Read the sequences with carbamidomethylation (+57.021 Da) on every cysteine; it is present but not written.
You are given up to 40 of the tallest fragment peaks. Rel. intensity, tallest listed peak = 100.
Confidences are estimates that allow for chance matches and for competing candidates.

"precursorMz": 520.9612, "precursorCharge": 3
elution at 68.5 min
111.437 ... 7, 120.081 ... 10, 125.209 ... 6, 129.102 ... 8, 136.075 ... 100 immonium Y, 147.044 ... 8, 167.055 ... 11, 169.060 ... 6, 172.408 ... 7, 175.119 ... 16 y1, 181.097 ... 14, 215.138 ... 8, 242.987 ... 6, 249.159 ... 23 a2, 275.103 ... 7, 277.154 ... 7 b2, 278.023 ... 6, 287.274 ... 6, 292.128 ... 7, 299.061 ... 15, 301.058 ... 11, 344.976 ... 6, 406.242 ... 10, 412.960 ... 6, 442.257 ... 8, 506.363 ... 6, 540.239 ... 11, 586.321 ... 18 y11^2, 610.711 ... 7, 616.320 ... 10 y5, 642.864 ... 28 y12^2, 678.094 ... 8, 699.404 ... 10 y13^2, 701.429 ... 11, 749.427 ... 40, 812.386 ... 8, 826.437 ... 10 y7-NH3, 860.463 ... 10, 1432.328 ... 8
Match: YLLGTAVARPCIAR (confidence 0.90)
Mods: only the fixed ones | Calculated mass: 1559.8606 Da | Precursor mass error: +0.7 ppm | Share of listed intensity explained: 44% | Cleavages seen: 5 of 13 | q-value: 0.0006 | Species: Sparus aurata | Measured neutral mass: 1559.862 Da

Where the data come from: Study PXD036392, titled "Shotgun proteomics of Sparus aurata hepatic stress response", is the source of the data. organism=Sparus aurata. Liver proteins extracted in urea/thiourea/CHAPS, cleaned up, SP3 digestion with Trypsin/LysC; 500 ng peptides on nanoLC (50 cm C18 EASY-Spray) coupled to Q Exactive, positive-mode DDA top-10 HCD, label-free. Conditions of this sample: material: liver; trial: overcrowding; time: 54 days. Protease used: trypsin. The instrument used was Q Exactive.